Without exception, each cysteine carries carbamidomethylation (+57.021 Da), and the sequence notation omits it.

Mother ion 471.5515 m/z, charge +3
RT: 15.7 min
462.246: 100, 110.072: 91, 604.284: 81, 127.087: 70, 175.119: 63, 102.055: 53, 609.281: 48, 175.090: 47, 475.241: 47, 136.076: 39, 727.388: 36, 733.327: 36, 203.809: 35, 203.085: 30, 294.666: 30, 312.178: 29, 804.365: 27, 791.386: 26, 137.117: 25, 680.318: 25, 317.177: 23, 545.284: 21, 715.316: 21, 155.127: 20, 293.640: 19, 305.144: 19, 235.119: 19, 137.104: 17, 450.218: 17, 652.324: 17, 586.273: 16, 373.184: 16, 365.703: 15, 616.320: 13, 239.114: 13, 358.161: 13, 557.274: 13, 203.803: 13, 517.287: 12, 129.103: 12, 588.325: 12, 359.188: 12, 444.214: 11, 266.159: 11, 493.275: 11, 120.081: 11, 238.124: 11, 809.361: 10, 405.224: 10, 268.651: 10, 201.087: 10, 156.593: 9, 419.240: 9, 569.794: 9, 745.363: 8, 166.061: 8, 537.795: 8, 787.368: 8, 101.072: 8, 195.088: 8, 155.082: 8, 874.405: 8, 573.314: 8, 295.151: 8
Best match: RTFGM(+15.99)AEEYHR - 99%
Modifications: oxidation on M5
Bond coverage: 8 of 10
Precursor neutral mass: 1411.633 Da
Labelled peaks:
462.246: 100 = b4, 110.072: 91 = imm(H), 604.284: 81 = y4, 127.087: 70 = n/a, 175.119: 63 = y1, 102.055: 53 = imm(E), 609.281: 48 = b5, 175.090: 47 = n/a, 475.241: 47 = y3, 136.076: 39 = imm(Y), 727.388: 36 = n/a, 733.327: 36 = y5, 203.809: 35 = n/a, 203.085: 30 = n/a, 294.666: 30 = n/a, 312.178: 29 = y2, 804.365: 27 = y6, 791.386: 26 = n/a, 137.117: 25 = n/a, 680.318: 25 = b6, 317.177: 23 = n/a, 545.284: 21 = b5-CH4SO, 715.316: 21 = y5-H2O, 155.127: 20 = n/a, 293.640: 19 = y4-H2O(2+), 305.144: 19 = b5(2+), 235.119: 19 = n/a, 137.104: 17 = n/a, 450.218: 17 = precursor-CH4SO(3+), 652.324: 17 = a6, 586.273: 16 = y4-H2O, 373.184: 16 = n/a, 365.703: 15 = n/a, 616.320: 13 = b6-CH4SO, 239.114: 13 = n/a, 358.161: 13 = y5-H2O(2+), 557.274: 13 = n/a, 203.803: 13 = n/a, 517.287: 12 = n/a, 129.103: 12 = n/a, 588.325: 12 = n/a, 359.188: 12 = n/a, 444.214: 11 = n/a, 266.159: 11 = n/a, 493.275: 11 = n/a, 120.081: 11 = imm(F), 238.124: 11 = y3(2+), 809.361: 10 = b7, 405.224: 10 = b3, 268.651: 10 = n/a, 201.087: 10 = internal-AE, 156.593: 9 = y2(2+), 419.240: 9 = n/a, 569.794: 9 = n/a, 745.363: 8 = b7-CH4SO, 166.061: 8 = n/a, 537.795: 8 = n/a, 787.368: 8 = n/a, 101.072: 8 = n/a, 195.088: 8 = n/a, 155.082: 8 = n/a, 874.405: 8 = b8-CH4SO, 573.314: 8 = n/a, 295.151: 8 = y2-NH3

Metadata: Material from Homo sapiens was analysed. The peptides result from digestion with trypsin. The fragments were produced by HCD.